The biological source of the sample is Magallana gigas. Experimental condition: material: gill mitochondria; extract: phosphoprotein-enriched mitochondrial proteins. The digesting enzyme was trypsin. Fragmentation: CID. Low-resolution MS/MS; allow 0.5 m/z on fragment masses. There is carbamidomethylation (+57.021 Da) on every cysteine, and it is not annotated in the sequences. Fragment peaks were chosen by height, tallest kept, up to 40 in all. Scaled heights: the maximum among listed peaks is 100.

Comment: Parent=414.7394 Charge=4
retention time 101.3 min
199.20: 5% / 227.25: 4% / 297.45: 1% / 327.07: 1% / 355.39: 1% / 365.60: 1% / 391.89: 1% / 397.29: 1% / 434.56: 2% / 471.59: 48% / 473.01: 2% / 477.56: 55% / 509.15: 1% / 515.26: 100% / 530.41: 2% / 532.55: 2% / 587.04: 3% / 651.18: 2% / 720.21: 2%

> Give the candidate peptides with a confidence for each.
ILEKIDTLHLDFAK
Estimated probability: 99%

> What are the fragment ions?
a2 = 199.20, b2 = 227.25, y8 2+ = 473.01, y12 3+ = 477.56, y13 3+ = 515.26, y10 2+ = 587.04